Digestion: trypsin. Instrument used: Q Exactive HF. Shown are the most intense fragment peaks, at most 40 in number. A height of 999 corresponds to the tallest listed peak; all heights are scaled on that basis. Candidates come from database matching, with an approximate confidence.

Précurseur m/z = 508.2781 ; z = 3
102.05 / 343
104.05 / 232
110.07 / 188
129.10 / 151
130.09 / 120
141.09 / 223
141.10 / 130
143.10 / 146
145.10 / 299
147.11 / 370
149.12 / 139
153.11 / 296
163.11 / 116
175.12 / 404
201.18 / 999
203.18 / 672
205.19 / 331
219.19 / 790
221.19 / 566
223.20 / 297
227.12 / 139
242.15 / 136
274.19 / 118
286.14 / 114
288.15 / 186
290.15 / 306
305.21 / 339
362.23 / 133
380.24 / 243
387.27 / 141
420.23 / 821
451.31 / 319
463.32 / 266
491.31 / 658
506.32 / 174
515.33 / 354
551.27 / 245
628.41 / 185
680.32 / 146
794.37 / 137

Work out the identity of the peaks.
175.12 y_1 +R; 274.19 y_2 +V; 387.27 y_3 +L; 515.33 y_4 +Q; 628.41 y_5 +L; 420.23 b_1 +(+304.21)-D; 551.27 b_2 +M; 680.32 b_3 +E; 794.37 b_4 +N; 102.05 imm. E; 104.05 imm. M

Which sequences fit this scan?
(+304.21)-DMENTLQLVR
Chance of being right: 0.99